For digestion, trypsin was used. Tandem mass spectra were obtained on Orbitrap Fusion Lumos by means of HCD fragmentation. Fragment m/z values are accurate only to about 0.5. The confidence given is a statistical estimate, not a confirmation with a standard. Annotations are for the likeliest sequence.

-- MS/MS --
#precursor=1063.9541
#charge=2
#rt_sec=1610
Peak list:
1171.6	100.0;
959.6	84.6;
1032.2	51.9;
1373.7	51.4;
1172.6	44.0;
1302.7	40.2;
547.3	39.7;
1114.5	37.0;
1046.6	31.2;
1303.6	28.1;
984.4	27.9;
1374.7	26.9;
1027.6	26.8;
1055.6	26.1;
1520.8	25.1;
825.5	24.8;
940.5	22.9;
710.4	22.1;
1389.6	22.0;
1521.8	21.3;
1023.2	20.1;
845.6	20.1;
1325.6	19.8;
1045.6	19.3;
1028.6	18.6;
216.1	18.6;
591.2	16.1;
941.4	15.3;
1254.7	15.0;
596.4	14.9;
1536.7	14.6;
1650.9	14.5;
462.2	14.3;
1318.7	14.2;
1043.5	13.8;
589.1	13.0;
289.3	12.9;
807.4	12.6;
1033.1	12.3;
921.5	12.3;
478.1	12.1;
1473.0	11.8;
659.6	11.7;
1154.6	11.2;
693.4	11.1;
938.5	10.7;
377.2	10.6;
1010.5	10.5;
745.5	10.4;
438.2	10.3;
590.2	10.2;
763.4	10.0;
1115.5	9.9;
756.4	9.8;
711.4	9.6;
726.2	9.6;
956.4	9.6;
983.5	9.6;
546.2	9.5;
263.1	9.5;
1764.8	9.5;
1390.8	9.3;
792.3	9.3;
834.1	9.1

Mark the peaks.
y3 438.2; y5 596.4; y6 710.4; y8 940.5; y9 1027.6; y10 1114.5; y11 1171.6; y12 1302.7; y13 1373.7; y14 1520.8; y16 1764.8; b2 216.1; b4 478.1; b8 956.4; y6-NH3 693.4; y9-NH3 1010.5; y11-NH3 1154.6; b5-H2O 589.1; b7-H2O 807.4; b8-H2O 938.5; a6 726.2; a13 1389.6; b7 or y15 2+ 825.5; y6 13C 711.4; y8 13C 941.4; y9 13C 1028.6; y10 13C 1115.5; y11 13C 1172.6; y12 13C 1303.6; y13 13C 1374.7; y14 13C 1521.8

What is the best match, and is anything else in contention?
1) TNM(ox)DEFAMGSSTENSAYKK	0.98

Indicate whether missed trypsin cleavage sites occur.
Yes, 1; the enzyme did not cut after K18.

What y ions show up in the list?
y3, y5, y6, y8, y9, y10, y11, y12, y13, y14 and y16.

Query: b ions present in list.
b2, b4 and b8.

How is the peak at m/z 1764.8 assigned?
m/z 1764.8 is due to y16, that is, the last 16 residues (DEFAMGSSTENSAYKK), charge 1+.